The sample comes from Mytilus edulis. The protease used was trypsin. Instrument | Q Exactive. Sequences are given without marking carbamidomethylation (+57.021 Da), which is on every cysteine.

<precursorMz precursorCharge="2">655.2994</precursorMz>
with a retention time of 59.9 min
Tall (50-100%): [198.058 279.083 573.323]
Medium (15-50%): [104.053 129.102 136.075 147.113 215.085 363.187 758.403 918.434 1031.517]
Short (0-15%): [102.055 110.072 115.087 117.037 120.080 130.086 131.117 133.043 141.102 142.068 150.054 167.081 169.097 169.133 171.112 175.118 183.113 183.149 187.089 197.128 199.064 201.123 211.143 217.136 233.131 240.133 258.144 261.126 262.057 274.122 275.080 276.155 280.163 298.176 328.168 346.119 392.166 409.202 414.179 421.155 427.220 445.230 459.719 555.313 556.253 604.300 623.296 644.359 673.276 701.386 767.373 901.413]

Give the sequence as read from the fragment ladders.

Precursor at m/z 655.2994 and 2+, hence neutral mass 1308.584 Da.

y ladder (C-terminus first), start = water + proton (19.018):
y1 147.113: +128.095 = K
y2 276.155: +129.042 = E
y3 363.187: +87.032 = S
y5 573.323: +210.136 = a gap, perhaps L/I + P
y6 644.359: +71.036 = A
y7 701.386: +57.027 = G
y8 758.403: +57.017 = G
y9 918.434: +160.031 = C(+57.02)
y10 1031.517: +113.083 = L/I
The last y ion falls 278.07 short of MH+, which corresponds to a gap, perhaps D + Y, or M + M(+15.99)

b ions, from the N-terminus, starting at a proton (1.007):
b2 279.083: +278.076 = a gap, perhaps D + Y, or M + M(+15.99)
b3 392.166: +113.083 = L/I

What the steps support is [gap 278.076]LCGGA[gap 210.136]SEK; they leave the rest open. L stands for leucine or isoleucine, which have the same mass.

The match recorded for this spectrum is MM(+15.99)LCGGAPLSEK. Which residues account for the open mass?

Gap 278.076 -> MM(+15.99) (278.076)
Gap 210.136 -> PL (210.137)
Whole peptide: calculated 1308.588 Da, measured 1308.584.

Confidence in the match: 85%
Alternative assignments: M(+15.99)MLCGGAPLSEK (prob. 15%)
Identified fragments for the first candidate: 147.113: y1, 276.155: y2, 363.187: y3, 573.323: y5, 644.359: y6, 701.386: y7, 758.403: y8, 918.434: y9, 459.719: y9++, 1031.517: y10, 279.083: b2, 392.166: b3, 129.102: y1-H2O, 130.086: y1-NH3, 258.144: y2-H2O, 555.313: y5-H2O, 901.413: y9-NH3, 215.085: b2-CH4SO, 328.168: b3-CH4SO, 673.276: b7-CH4SO, 141.102: int. AP-CO, 169.097: int. AP, 183.113: int. LS-H2O, 183.149: int. PL-CO, 201.123: int. LS, 211.143: int. PL, 233.131: int. M(+15.99)L-CO, 261.126: int. M(+15.99)L, 274.122: int. LC, 275.080: int. CGG, 280.163: int. PLS-H2O, 298.176: int. PLS, 346.119: int. CGGA, 421.155: int. M(+15.99)LC, 427.220: int. PLSE, 102.055: immonium E, 104.053: immonium M, 133.043: immonium C(cam)